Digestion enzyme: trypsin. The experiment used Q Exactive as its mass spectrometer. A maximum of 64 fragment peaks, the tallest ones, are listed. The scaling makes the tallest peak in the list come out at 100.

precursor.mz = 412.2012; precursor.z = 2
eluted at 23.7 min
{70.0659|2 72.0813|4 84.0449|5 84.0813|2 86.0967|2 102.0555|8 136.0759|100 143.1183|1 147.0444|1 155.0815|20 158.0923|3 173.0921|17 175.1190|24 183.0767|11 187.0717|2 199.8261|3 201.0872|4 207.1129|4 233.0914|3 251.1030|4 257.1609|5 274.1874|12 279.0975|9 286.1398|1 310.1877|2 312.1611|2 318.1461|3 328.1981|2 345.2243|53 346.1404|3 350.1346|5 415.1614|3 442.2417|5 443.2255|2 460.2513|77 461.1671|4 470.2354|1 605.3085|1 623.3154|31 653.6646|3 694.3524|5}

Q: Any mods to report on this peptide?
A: None.

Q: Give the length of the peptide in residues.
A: A total of 7 residues.

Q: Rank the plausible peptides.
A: EAYDAVR
Confidence in the match: secure, 99%

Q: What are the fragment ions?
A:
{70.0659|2[?] 72.0813|4[immonium V] 84.0449|5[immonium E-H2O] 84.0813|2[?] 86.0967|2[?] 102.0555|8[a1] 136.0759|100[immonium Y] 143.1183|1[?] 147.0444|1[?] 155.0815|20[?] 158.0923|3[y1-NH3] 173.0921|17[a2] 175.1190|24[y1] 183.0767|11[b2-H2O] 187.0717|2[int DA] 199.8261|3[?] 201.0872|4[b2] 207.1129|4[?] 233.0914|3[?] 251.1030|4[int YD-CO] 257.1609|5[y2-NH3] 274.1874|12[y2] 279.0975|9[int YD] 286.1398|1[int DAV] 310.1877|2[?] 312.1611|2[y5 2+] 318.1461|3[?] 328.1981|2[y3-NH3] 345.2243|53[y3] 346.1404|3[b3-H2O] 350.1346|5[int AYD] 415.1614|3[?] 442.2417|5[y4-H2O] 443.2255|2[y4-NH3] 460.2513|77[y4] 461.1671|4[b4-H2O] 470.2354|1[?] 605.3085|1[y5-H2O] 623.3154|31[y5] 653.6646|3[?] 694.3524|5[y6]}

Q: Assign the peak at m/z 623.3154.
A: m/z 623.3154 = y5; the last 5 residues (YDAVR), charge 1+.